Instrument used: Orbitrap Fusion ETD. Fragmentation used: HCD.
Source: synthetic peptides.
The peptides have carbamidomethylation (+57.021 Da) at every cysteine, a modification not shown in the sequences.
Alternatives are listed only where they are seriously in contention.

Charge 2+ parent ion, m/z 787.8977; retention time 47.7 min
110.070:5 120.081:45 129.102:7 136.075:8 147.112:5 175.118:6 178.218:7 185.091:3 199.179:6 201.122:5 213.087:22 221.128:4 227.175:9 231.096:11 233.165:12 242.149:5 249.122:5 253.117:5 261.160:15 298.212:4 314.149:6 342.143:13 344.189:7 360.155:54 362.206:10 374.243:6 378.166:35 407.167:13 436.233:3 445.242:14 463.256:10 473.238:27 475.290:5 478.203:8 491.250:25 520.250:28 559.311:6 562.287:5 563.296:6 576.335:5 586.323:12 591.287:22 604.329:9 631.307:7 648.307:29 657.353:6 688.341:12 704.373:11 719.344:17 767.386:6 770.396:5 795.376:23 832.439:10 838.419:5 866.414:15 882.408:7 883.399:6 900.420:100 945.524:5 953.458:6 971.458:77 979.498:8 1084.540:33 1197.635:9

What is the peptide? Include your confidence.
ETFLLAPDGHLQFS, secure, 99%

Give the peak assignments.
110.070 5 Imm-H
120.081 45 Imm-F
129.102 7 unassigned
136.075 8 unassigned
147.112 5 unassigned
175.118 6 unassigned
178.218 7 unassigned
185.091 3 unassigned
199.179 6 int. LL-CO
201.122 5 unassigned
213.087 22 b2-H2O
221.128 4 int. TF-CO
227.175 9 int. LL
231.096 11 b2
233.165 12 int. FL-CO
242.149 5 int. LQ
249.122 5 int. TF
253.117 5 y2
261.160 15 int. FL
298.212 4 int. LLA
314.149 6 unassigned
342.143 13 unassigned
344.189 7 unassigned
360.155 54 b3-H2O
362.206 10 int. TFL
374.243 6 int. FLL
378.166 35 b3
407.167 13 int. PDGH
436.233 3 int. GHLQ
445.242 14 unassigned
463.256 10 a4
473.238 27 b4-H2O
475.290 5 int. TFLL
478.203 8 unassigned
491.250 25 b4
520.250 28 int. PDGHL
559.311 6 unassigned
562.287 5 unassigned
563.296 6 unassigned
576.335 5 a5
586.323 12 b5-H2O
591.287 22 unassigned
604.329 9 b5
631.307 7 unassigned
648.307 29 int. PDGHLQ
657.353 6 b6-H2O
688.341 12 y6
704.373 11 unassigned
719.344 17 unassigned
767.386 6 unassigned
770.396 5 unassigned
795.376 23 unassigned
832.439 10 unassigned
838.419 5 unassigned
866.414 15 unassigned
882.408 7 y8-H2O
883.399 6 y8-NH3
900.420 100 y8
945.524 5 unassigned
953.458 6 unassigned
971.458 77 y9
979.498 8 unassigned
1084.540 33 y10
1197.635 9 y11